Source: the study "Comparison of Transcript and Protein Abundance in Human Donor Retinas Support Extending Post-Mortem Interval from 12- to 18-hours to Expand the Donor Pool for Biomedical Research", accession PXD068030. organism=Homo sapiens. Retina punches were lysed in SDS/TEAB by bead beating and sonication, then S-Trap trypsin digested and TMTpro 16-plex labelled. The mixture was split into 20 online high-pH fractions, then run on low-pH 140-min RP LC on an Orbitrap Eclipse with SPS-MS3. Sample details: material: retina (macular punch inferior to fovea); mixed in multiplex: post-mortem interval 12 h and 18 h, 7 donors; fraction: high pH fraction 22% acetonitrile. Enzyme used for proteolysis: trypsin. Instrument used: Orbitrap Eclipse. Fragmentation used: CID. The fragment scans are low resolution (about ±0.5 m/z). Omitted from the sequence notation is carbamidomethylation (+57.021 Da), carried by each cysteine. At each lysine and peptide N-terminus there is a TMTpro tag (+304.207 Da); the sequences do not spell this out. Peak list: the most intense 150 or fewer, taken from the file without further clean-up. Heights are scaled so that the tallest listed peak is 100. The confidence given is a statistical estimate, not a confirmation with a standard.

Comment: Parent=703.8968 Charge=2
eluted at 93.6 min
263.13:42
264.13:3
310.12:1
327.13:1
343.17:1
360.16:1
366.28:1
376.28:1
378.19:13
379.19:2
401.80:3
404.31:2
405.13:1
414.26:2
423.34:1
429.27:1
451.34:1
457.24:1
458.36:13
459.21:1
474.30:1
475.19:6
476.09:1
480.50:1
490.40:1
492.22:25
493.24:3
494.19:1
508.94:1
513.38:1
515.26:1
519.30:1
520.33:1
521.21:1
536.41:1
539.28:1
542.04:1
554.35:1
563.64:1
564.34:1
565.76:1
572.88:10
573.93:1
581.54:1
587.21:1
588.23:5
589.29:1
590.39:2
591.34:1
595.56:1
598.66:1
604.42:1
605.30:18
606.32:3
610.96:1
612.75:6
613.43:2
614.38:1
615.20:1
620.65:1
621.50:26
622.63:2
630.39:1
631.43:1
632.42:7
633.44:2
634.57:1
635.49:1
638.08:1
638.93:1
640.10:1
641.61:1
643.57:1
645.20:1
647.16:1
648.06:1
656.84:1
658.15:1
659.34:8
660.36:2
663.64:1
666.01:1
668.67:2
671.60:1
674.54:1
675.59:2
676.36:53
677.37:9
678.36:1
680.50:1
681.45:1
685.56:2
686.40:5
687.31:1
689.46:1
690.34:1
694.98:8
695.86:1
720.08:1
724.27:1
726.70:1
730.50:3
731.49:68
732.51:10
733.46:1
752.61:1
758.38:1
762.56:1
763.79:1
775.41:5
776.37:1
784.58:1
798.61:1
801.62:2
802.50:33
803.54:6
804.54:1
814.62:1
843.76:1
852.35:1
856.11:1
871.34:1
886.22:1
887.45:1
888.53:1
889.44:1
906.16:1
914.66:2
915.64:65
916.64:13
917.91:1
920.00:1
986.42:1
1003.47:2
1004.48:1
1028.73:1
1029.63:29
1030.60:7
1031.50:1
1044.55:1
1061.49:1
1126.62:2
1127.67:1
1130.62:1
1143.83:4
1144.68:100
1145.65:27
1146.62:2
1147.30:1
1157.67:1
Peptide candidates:
- VDIVAINDPF 99%
Modifications: only the fixed ones
Explained intensity: 79%
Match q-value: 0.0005
Protein's organism: Homo sapiens
Neutral mass: 1405.779 Da
Peak annotations: y2 (263.13), y3 (378.19), y4 (492.22), y5 (605.30), y6 (676.36), y7 (775.41), y9 (1003.47), b1 (404.31), b3 (632.42), b4 (731.49), b5 (802.50), b6 (915.64), b7 (1029.63), b8 (1144.68), y4-NH3 (475.19), y5-NH3 (588.23), y6-NH3 (659.34), parent-H2O++ (694.98), y3 M+1 (379.19), b1 M+1 (405.13), y4-NH3 M+1 (476.09), y4 M+1 (493.24), y5-NH3 M+1 (589.29), y5 M+1 (606.32), b3 M+1 (633.44), y6-NH3 M+1 (660.36), y6 M+1 (677.37), b4 M+1 (732.51), y7 M+1 (776.37), b5 M+1 (803.54), b6 M+1 (916.64), y9 M+1 (1004.48), b7 M+1 (1030.60), b8 M+1 (1145.65)